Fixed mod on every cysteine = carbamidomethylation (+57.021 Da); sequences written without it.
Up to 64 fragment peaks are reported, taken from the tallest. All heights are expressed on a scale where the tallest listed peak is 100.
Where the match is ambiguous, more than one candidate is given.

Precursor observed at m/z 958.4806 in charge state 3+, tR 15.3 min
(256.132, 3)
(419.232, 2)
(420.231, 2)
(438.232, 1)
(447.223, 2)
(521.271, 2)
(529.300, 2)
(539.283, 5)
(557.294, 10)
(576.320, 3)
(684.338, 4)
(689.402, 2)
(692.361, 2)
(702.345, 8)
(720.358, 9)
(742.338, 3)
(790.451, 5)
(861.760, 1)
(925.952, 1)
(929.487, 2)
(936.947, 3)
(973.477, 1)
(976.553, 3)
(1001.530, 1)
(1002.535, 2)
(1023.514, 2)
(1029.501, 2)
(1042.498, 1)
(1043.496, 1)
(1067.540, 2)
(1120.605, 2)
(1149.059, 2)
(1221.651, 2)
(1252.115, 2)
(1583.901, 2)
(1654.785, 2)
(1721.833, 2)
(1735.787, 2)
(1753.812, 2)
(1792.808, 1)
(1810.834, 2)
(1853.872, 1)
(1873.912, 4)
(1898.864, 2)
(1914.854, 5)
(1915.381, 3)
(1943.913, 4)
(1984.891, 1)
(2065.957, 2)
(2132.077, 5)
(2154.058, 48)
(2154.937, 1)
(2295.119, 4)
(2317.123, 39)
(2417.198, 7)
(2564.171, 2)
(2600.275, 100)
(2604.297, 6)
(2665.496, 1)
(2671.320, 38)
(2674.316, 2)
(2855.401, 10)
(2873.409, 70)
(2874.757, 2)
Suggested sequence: TTAPSVYPLAPVCGDTTGSSVTLGCLVK with a sodium ion in place of a proton (+21.982 Da); the site is not settled
Posterior probability: 90%
Precursor neutral mass: 2872.420 Da
Labelled peaks: {"y5": 576.320, "y6": 689.402, "y7": 790.451, "y9": 976.553, "y11": 1120.605, "y12": 1221.651, "y18++": 936.947, "y19": 1943.913, "y21": 2154.058, "y22": 2317.123, "y24++": 1252.115, "y25": 2600.275, "y26": 2671.320, "b6": 557.294, "b7": 720.358, "b10": 1001.530, "b17": 1753.812, "b18": 1810.834, "b20": 1984.891, "b3-H2O": 256.132, "b6-H2O": 539.283, "b7-H2O": 702.345, "b17-H2O": 1735.787, "b18-H2O": 1792.808, "b21-H2O": 2065.957, "a6": 529.300, "a7": 692.361, "precursor": 2873.409, "int. PSVY": 447.223}

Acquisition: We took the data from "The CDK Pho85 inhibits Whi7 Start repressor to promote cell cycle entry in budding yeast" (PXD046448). This one is from Saccharomyces cerevisiae. Sample details: genotype: wild type. Digested with trypsin.